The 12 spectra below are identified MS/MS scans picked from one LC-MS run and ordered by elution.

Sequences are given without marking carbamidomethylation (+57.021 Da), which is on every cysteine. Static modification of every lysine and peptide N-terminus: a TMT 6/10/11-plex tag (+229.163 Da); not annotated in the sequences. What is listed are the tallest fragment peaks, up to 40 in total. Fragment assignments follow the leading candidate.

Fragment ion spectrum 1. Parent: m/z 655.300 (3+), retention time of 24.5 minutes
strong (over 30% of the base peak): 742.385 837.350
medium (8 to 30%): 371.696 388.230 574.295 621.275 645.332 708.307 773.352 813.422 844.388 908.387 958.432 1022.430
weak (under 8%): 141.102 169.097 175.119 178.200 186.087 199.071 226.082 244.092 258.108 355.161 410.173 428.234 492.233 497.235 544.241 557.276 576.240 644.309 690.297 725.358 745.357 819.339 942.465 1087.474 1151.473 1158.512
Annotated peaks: 175.119 y1 +R, 388.230 y4 +AAA, 574.295 y6 +GE, 645.332 y7 +A, 742.385 y8 +P, 371.696 y8++, 813.422 y9 +A, 942.465 y10 +E, 492.233 b2 +M[Oxidation]D, 621.275 b3 +E, 708.307 b4 +S, 837.350 b5 +E, 908.387 b6 +A, 1022.430 b7 +N, 1151.473 b8 +E, 725.358 y8-NH3, 428.234 b2-CH4SO, 557.276 b3-CH4SO, 644.309 b4-CH4SO, 690.297 b4-H2O, 773.352 b5-CH4SO, 819.339 b5-H2O, 844.388 b6-CH4SO, 958.432 b7-CH4SO, 1087.474 b8-CH4SO, 1158.512 b9-CH4SO, 141.102 internal AP-CO, 169.097 internal AP, 186.087 internal AN, 226.082 internal NE-H2O, 244.092 internal NE, 258.108 internal AGE, 355.161 internal PAGE, 497.235 internal PAGEAA
Likeliest peptide: M[Oxidation]DESEANEAPAGEAAAR, probability 99%
Share of listed intensity explained: 93%; From protein: Oxidation resistance protein 1 (Oxr1, Q4KMM3); Order not fixed by the main ion series: M1-D2, G12-E13

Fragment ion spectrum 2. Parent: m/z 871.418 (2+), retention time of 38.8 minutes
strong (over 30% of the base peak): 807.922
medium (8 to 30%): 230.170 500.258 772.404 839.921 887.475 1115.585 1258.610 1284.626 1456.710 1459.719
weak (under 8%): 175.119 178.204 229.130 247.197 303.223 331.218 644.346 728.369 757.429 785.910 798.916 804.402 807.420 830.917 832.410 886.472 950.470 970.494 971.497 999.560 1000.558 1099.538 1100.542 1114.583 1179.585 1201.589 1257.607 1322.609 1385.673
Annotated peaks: 175.119 y1 +R, 331.218 b1 +T, 950.470 b6, 500.258 y4-CH4SO, 728.369 y6-CH4SO, 970.494 y8-CH4SO, 1099.538 y9-CH4SO, 644.346 b4-CH4SO, 757.429 b5-CH4SO, 886.472 b6-CH4SO, 999.560 b7-CH4SO, 1114.583 b8-CH4SO, 303.223 a1, 230.170 tag ion, 887.475 b6-CH4SO iso1
Likeliest peptide: TM[Oxidation]TELEIDM[Oxidation]NQR, probability 90%
Share of listed intensity explained: 26%; From protein: Ubiquitin carboxyl-terminal hydrolase 5 (Usp5, P56399); Order not fixed by the main ion series: M2-E6, I7-Q11

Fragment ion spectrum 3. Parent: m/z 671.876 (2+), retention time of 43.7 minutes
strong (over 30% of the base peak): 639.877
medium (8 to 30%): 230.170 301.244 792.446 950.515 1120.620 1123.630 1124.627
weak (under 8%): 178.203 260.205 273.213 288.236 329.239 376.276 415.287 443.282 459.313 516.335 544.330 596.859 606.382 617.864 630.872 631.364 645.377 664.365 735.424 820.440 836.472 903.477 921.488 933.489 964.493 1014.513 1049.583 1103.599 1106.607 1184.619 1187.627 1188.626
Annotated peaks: 376.276 y1 +K, 1014.513 y6, 329.239 b1 +V, 443.282 b2 +N, 544.330 b3 +T, 820.440 b5 +EF, 459.313 y2-CH4SO, 606.382 y3-CH4SO, 735.424 y4-CH4SO, 836.472 y5-CH4SO, 950.515 y6-CH4SO, 903.477 b6-CH4SO, 301.244 a1, 415.287 a2, 516.335 a3, 792.446 a5, 639.877 prec-CH4SO++, 230.170 tag ion
Likeliest peptide: VNTEFM[Oxidation]K, probability 90%
Share of listed intensity explained: 70%; Order not fixed by the main ion series: E4-F5

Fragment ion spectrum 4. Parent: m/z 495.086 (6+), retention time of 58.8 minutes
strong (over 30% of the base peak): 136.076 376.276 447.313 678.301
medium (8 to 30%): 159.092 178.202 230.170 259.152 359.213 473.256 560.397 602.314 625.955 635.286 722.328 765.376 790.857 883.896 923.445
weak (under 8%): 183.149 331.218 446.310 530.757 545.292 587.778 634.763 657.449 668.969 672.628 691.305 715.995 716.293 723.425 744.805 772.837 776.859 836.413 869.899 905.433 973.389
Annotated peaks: 376.276 y1 +K, 447.313 y2 +A, 560.397 y3 +I, 657.449 y4 +P, 359.213 b1 +E, 545.292 b2 +W, 602.314 b3 +G, 765.376 b4 +Y, 836.413 b5 +A, 923.445 b6 +S, 530.757 b7++ +H, 587.778 b8++ +N, 722.328 b11++ +GPD, 790.857 b12++ +H, 883.896 b13++ +W, 635.286 b14+++ +H, 678.301 b15+++ +E, 715.995 b16+++ +L, 905.433 b6-H2O, 331.218 a1, 136.076 imm Y, 159.092 imm W, 230.170 tag ion
Likeliest peptide: EWGYASHNGPDHWHELYPIAK, probability 99%
Share of listed intensity explained: 77%; From protein: Carbonic anhydrase 3 (Ca3, P16015); Order not fixed by the main ion series: G9-D11

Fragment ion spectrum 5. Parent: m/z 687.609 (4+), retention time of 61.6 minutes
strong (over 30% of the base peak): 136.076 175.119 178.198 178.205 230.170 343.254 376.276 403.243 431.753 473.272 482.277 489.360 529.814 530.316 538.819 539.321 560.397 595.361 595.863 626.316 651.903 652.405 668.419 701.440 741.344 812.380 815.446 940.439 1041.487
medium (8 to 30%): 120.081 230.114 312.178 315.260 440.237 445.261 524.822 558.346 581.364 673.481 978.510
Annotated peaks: 175.119 y1 +R, 312.178 y2 +H, 440.237 y3 +Q, 626.316 y4 +W, 741.344 y5 +D, 812.380 y6 +A, 940.439 y7 +Q, 1041.487 y8 +T, 343.254 b1 +I, 668.419 b4 +PLD, 403.243 b5++ +H, 431.753 b6++ +G, 482.277 b7++ +T, 538.819 b8++ +L, 595.361 b9++ +L, 651.903 b10++ +I, 473.272 b7-H2O++, 529.814 b8-H2O++, 315.260 a1, 230.114 internal TQ, 230.170 tag ion, 530.316 b8-H2O++ iso1, 539.321 b8++ iso1, 595.863 b9++ iso1, 652.405 b10++ iso1
Likeliest peptide: IPLDHGTLLIM[Oxidation]EGATQADWQHR, probability 99%
Share of listed intensity explained: 70%; From protein: Alpha-ketoglutarate-dependent dioxygenase alkB homolog 3 (Alkbh3, Q8K1E6); Order not fixed by the main ion series: P2-D4, M11-A14

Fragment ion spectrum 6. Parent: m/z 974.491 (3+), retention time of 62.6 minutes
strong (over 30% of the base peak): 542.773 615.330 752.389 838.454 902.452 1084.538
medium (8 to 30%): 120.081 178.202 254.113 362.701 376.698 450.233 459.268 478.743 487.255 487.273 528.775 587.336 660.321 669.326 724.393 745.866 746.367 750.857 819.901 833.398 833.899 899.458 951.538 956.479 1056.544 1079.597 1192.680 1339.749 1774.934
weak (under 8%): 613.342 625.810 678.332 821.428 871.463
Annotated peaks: 459.268 y4, 902.452 y8, 487.273 b2 +EQ, 615.330 b3 +Q, 752.389 b4 +H, 376.698 b4++, 899.458 b5 +F, 450.233 b5++, 956.479 b6 +G, 478.743 b6++, 1084.538 b7 +Q, 542.773 b7++, 678.332 b10++ +PSS, 833.398 b12++ +YF, 613.342 y6-CH4SO, 660.321 y6-NH3, 838.454 y8-CH4SO, 951.538 y9-CH4SO, 1079.597 y10-CH4SO, 1192.680 y11-CH4SO, 1339.749 y12-CH4SO, 625.810 b9-H2O++, 669.326 b10-H2O++, 750.857 b11-H2O++, 587.336 a3, 724.393 a4, 871.463 a5, 1056.544 a7, 120.081 imm F, 833.899 b12++ iso1
Likeliest peptide: EQQHFGQPSSYFLQLPQAM[Oxidation]GLNR, probability 90%
Share of listed intensity explained: 86%; From protein: Kynurenine--oxoglutarate transaminase 1 (Kyat1, Q8BTY1); Order not fixed by the main ion series: E1-Q2, P8-S10, Y11-F12, L13-L15, P16-M19, G20-R23

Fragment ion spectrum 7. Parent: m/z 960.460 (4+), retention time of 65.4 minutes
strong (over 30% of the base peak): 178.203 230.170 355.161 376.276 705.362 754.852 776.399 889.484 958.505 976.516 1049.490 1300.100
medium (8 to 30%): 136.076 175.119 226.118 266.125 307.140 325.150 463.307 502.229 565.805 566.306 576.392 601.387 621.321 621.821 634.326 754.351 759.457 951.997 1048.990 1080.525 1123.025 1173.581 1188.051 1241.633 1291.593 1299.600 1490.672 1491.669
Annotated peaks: 175.119 y1 +R, 1080.525 y8, 754.351 y12++, 1048.990 y17++, 1299.600 y21++, 634.326 b3 +LCM, 705.362 b4 +A, 776.399 b5 +A, 889.484 b6 +L, 976.516 b7 +S, 1241.633 b9 +HQ, 621.321 b9++, 1291.593 y10-H2O, 1490.672 y12-NH3, 958.505 b7-H2O, 226.118 internal QP, 266.125 internal HQ, 355.161 internal PQE, 502.229 internal PQEF, 136.076 imm Y, 230.170 tag ion, 621.821 b9++ iso1, 754.852 y12++ iso1, 1300.100 y21++ iso1, 1491.669 y12-NH3 iso1
Likeliest peptide: LCMAALSHQPQEFPTYVEPTNDEICEAFRR, probability 90%
Share of listed intensity explained: 64%; From protein: Vitamin D-binding protein (Gc, P21614); Order not fixed by the main ion series: L1-M3, H8-Q9, P10-F13, P14-E18, P19-D22, E23-R29

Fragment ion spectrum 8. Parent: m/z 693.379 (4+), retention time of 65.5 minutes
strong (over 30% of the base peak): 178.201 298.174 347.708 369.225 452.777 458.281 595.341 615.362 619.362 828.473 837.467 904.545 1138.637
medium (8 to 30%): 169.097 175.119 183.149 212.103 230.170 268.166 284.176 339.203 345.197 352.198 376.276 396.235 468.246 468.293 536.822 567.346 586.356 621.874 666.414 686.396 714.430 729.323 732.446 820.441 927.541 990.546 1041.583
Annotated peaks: 175.119 y1 +R, 369.225 y3 +PP, 468.293 y4 +V, 615.362 y5 +F, 714.430 y6 +V, 828.473 y7 +N, 927.541 y8 +V, 1041.583 y9 +N, 1138.637 y10 +P, 345.197 b1 +D, 458.281 b2 +L, 595.341 b3 +H, 298.174 b3++, 347.708 b4++ +V, 396.235 b5++ +P, 904.545 b6 +I, 452.777 b6++, 536.822 b8++ +PA, 586.356 b9++ +V, 621.874 b10++ +A, 686.396 b11++ +E, 352.198 y3-NH3, 567.346 a3, 169.097 internal PA, 212.103 internal NP, 268.166 internal PAV, 339.203 internal PAVA, 468.246 internal PAVAE, 230.170 tag ion
Likeliest peptide: DLHVPIPAVAEM[Oxidation]NPNVNVFVPPR, probability 99%
Share of listed intensity explained: 76%; From protein: Immunoglobulin heavy constant mu (Ighm, P01872); Order not fixed by the main ion series: P7-A8, M12-N13

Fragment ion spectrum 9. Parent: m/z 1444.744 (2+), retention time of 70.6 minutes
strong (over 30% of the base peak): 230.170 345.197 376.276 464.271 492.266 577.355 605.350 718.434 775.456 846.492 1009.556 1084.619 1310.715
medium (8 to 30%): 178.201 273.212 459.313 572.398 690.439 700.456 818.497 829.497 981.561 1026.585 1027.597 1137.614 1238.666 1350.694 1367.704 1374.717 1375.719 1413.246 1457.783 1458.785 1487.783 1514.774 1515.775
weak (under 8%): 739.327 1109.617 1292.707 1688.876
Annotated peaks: 376.276 y1 +K, 1374.717 y10, 345.197 b1 +D, 492.266 b2 +F, 605.350 b3 +L, 718.434 b4 +L, 775.456 b5 +G, 846.492 b6 +A, 1009.556 b7 +Y, 1137.614 b8 +Q, 1238.666 b9 +T, 1367.704 b10 +E, 1514.774 b11 +F, 459.313 y2-CH4SO, 572.398 y3-CH4SO, 700.456 y4-CH4SO, 829.497 y5-CH4SO, 1027.597 y7-CH4SO, 1084.619 y8-CH4SO, 1310.715 y10-CH4SO, 1457.783 y11-CH4SO, 464.271 a2, 577.355 a3, 690.439 a4, 818.497 a6, 981.561 a7, 1109.617 a8, 230.170 tag ion, 1375.719 y10 iso1, 1458.785 y11-CH4SO iso1, 1515.775 b11 iso1
Likeliest peptide: DFLLGAYQTEFPEGPTEQLM[Oxidation]K, probability 99%
Share of listed intensity explained: 91%; From protein: Bifunctional epoxide hydrolase 2 (Ephx2, P34914); Order not fixed by the main ion series: P12-M20

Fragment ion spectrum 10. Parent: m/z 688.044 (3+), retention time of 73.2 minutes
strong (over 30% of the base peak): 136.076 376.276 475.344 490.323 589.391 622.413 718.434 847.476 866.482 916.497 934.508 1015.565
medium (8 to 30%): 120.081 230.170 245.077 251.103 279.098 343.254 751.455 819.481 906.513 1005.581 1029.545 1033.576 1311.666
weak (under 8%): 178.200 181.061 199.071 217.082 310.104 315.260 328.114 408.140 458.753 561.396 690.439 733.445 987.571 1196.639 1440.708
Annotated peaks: 376.276 y1 +K, 475.344 y2 +V, 622.413 y3 +F, 751.455 y4 +E, 866.482 y5 +D, 1029.545 y6 +Y, 343.254 b1 +I, 490.323 b2 +F, 589.391 b3 +V, 718.434 b4 +E, 847.476 b5 +E, 934.508 b6 +S, 1033.576 b7 +V, 1196.639 b8 +Y, 1311.666 b9 +D, 1440.708 b10 +E, 733.445 y4-H2O, 916.497 b6-H2O, 1015.565 b7-H2O, 315.260 a1, 561.396 a3, 690.439 a4, 819.481 a5, 906.513 a6, 1005.581 a7, 199.071 internal ES-H2O, 217.082 internal ES, 245.077 internal DE, 251.103 internal YD-CO, 279.098 internal YD, 408.140 internal YDE, 120.081 imm F, 136.076 imm Y, 230.170 tag ion
Likeliest peptide: IFVEESVYDEFVK, probability 99%
Share of listed intensity explained: 97%; From protein: Aldehyde dehydrogenase 1A1 (Aldh1a1, P24549); Order not fixed by the main ion series: none

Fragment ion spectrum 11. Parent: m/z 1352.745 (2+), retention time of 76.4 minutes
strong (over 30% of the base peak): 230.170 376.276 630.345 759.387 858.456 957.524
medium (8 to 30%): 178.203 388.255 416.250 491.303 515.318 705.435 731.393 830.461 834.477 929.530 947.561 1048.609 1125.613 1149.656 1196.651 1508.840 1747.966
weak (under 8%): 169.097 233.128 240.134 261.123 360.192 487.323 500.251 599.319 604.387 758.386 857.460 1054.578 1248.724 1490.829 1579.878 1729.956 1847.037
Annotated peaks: 376.276 y1 +K, 491.303 y2 +D, 604.387 y3 +L, 705.435 y4 +T, 834.477 y5 +E, 947.561 y6 +L, 1048.609 y7 +T, 1149.656 y8 +T, 1248.724 y9 +V, 1508.840 y11 +PY, 1579.878 y12 +A, 1747.966 y14 +PA, 1847.037 y15 +V, 416.250 b1 +W, 515.318 b2 +V, 630.345 b3 +D, 759.387 b4 +E, 858.456 b5 +V, 957.524 b6 +V, 1054.578 b7 +P, 1125.613 b8 +A, 1196.651 b9 +A, 1490.829 y11-H2O, 1729.956 y14-H2O, 388.255 a1, 487.323 a2, 731.393 a4, 830.461 a5, 929.530 a6, 169.097 internal PA, 233.128 internal PY-CO, 240.134 internal PAA, 261.123 internal PY, 360.192 internal PYV, 500.251 internal PAAPY, 599.319 internal PAAPYV, 230.170 tag ion
Likeliest peptide: WVDEVVPAAPYVTTLETLDK, probability 99%
Share of listed intensity explained: 97%; Order not fixed by the main ion series: P10-Y11

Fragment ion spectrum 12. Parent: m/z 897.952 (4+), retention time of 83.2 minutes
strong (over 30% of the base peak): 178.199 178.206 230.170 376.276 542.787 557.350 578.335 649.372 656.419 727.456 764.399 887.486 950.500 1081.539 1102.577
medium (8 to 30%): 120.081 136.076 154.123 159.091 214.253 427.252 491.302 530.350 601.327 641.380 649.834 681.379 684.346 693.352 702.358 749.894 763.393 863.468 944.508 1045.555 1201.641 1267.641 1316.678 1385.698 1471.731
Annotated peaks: 376.276 y1 +K, 491.302 y2 +D, 578.335 y3 +S, 649.372 y4 +A, 764.399 y5 +D, 863.468 y6 +V, 950.500 y7 +S, 1081.539 y8 +M, 1267.641 y10 +SV, 1471.731 y12 +GF, 557.350 b3 +VLD, 656.419 b4 +V, 727.456 b5 +A, 887.486 b6 +C, 944.508 b7 +G, 1045.555 b8 +T, 1102.577 b9 +G, 1201.641 b10 +V, 1316.678 b11 +D, 1385.698 b12-H2O, 120.081 imm F, 230.170 tag ion
Likeliest peptide: VLDVACGTGVDSIMLVEEGFSVMSVDASDK, probability 99%
Share of listed intensity explained: 66%; From protein: Glycine N-methyltransferase (Gnmt, Q9QXF8); Order not fixed by the main ion series: V1-D3, S12-E18, G19-F20, S21-V22

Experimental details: In terms of species, the sample is from Mus musculus. Liver lysed in 8 M urea/TEAB, digested with LysC and trypsin, TMT 10-plex labelled, basic pH reverse-phase fractionation into 24 fractions, each run 2 h on Easy nLC 1200 with Orbitrap Fusion Lumos, HCD MS2. Sample details: run type: fraction series; material: liver; genotype: Hlcs floxed; time: 24 h fasted; tmt mix: eGFP-injected control and iCre-injected Hlcs liver knockout; fraction: 5. The proteins were cleaved with trypsin. Setup: Orbitrap Fusion Lumos, HCD.